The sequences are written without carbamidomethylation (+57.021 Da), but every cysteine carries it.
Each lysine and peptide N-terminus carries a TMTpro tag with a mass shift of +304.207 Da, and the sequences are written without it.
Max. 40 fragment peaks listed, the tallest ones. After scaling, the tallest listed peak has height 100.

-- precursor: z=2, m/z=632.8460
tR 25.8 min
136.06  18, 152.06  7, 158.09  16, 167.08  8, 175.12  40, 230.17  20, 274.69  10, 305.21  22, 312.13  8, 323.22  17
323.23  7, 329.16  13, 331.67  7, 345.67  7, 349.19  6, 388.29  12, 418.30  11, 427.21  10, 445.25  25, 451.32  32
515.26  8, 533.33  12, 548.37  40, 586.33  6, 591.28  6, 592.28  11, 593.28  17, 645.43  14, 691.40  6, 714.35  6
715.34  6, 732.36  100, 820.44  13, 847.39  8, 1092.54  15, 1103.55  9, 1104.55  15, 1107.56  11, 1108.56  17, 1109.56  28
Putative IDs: {"LDGTEVNGR": "99%"}
Modifications: only the fixed ones
Error: +2.4 ppm
Backbone bonds with an ion: 5 of 8
Order taken from the database: G3-T4, V6-G8
Peak identities:
  175.12 y1
  445.25 y4
  732.36 y7
  847.39 y8
  418.30 b1
  533.33 b2
  691.40 b4
  820.44 b5
  158.09 y1-17
  329.16 y3-17
  714.35 y7-18
  715.34 y7-17
  305.21 cleaved tag

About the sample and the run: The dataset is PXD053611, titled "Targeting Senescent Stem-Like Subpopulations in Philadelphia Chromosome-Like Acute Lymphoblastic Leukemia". Source organism: Mus musculus. The study looks for mechanisms of therapeutic escape in CRLF2-rearranged Ph-like acute lymphoblastic leukemia patient-derived xenografts treated in vivo with the JAK inhibitor ruxolitinib. Leukemia cells harvested at five treatment timepoints from two xenograft models were combined in one TMT16 phosphoproteomics pool. The pool was fractionated, and each run is one fraction. The sample: run type: fraction series; material: leukemia cells from xenograft; health: CRLF2-rearranged Ph-like B-cell acute lymphoblastic leukemia; treatment: ruxolitinib in vivo; extract: TiO2 phosphopeptide enrichment; mixed channels: ruxolitinib 0, 3, 7, 28, 56 days in two xenograft models; fraction: 11. The protein sample was treated with trypsin for digestion. Fragment spectra were generated by HCD and measured on Q Exactive HF.